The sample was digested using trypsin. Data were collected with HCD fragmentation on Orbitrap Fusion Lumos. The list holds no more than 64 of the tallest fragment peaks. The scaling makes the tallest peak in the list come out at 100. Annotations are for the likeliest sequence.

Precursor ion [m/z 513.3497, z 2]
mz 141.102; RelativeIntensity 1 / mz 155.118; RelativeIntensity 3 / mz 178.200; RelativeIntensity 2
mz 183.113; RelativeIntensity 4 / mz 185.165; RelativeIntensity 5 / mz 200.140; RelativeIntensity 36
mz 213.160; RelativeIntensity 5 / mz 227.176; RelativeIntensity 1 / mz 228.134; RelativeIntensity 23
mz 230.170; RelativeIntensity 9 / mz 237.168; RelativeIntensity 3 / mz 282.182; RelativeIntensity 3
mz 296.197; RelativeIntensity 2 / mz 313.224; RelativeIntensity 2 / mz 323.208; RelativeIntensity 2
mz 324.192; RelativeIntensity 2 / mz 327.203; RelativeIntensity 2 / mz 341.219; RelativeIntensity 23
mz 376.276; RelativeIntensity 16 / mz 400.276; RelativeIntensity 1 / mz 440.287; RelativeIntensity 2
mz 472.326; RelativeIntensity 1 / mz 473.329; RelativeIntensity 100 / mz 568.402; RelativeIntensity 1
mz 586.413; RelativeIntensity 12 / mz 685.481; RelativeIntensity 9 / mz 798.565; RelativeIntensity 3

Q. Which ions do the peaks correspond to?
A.
376.276  y1
473.329  y2
586.413  y3
685.481  y4
798.565  y5
228.134  b2
341.219  b3
440.287  b4
568.402  y3-H2O
323.208  b3-H2O
324.192  b3-NH3
200.140  a2
313.224  a3
185.165  internal IV-CO
213.160  internal IV
227.176  internal LI
230.170  whole tag

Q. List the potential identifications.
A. {"NLIVIPK[+229.1629]": 0.99}

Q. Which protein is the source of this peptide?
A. 1,5-anhydro-D-fructose reductase (Akr1e2, Q9DCT1), residues 242 to 248; number of other genes with the same peptide: 1.